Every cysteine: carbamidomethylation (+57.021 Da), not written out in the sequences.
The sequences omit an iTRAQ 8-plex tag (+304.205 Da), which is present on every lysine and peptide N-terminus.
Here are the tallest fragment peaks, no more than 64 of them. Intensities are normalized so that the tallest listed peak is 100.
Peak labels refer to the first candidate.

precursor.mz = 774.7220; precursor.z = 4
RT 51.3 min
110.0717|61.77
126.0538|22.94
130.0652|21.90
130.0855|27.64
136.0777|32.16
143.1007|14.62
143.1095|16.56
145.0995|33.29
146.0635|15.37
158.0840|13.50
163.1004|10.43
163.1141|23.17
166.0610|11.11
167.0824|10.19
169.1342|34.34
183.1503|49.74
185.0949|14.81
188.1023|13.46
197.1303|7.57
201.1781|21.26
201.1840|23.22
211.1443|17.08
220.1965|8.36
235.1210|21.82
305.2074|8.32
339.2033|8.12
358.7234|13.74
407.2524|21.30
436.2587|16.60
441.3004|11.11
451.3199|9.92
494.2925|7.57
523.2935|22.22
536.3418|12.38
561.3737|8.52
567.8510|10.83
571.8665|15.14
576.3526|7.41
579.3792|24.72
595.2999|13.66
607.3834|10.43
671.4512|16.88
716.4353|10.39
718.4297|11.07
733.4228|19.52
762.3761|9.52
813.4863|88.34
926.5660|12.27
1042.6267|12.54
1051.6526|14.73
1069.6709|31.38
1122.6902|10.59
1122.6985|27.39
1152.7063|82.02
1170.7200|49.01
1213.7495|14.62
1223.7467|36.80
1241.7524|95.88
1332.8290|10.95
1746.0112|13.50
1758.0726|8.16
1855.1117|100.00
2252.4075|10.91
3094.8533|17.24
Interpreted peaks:
* 110.0717 = H immonium
* 169.1342 = internal-PV-CO
* 183.1503 = internal-PI-CO
* 197.1303 = internal-PV
* 211.1443 = internal-PI
* 235.1210 = internal-PH
* 339.2033 = internal-PIQ
* 358.7234 = y3++
* 407.2524 = y4++
* 436.2587 = internal-PPIQ
* 441.3004 = b5++
* 451.3199 = y1+
* 579.3792 = y2+
* 671.4512 = b3+
* 716.4353 = y3+
* 718.4297 = b11++
* 813.4863 = y4+
* 926.5660 = y5+
* 1051.6526 = b7-H2O+
* 1069.6709 = b7+
* 1122.6902 = y7+
* 1152.7063 = b8-H2O+
* 1170.7200 = b8+
* 1223.7467 = b9-H2O+
* 1241.7524 = b9+
* 1332.8290 = y9+
* 1746.0112 = b14-H2O+
* 1758.0726 = y13+
* 1855.1117 = y14+
Assignment: RPIPISTTAPPIQSPLPVIPHQK
Conf.: 99%
Close rivals: none close
Modifications: only the fixed ones
Formula: C129[13C]14H239N37[15N]2O36
Calculated mass: 3094.8480 Da
Error: +3.5 ppm
Matched intensity: 61%
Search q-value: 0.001
Protein match: LIM domain-binding protein 3 (Ldb3, Q9JKS4)
Location: 85-107
Species: Mus musculus

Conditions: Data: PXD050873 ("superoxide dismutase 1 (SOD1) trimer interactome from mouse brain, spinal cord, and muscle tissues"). The sample derives from Mus musculus. Recorded for this sample: genotype: wild type; material: skeletal muscle; extract: bead-bound proteins from SOD1 pull-down. The sample was digested using trypsin. The experiment used 5800 TOF/TOF as its mass spectrometer.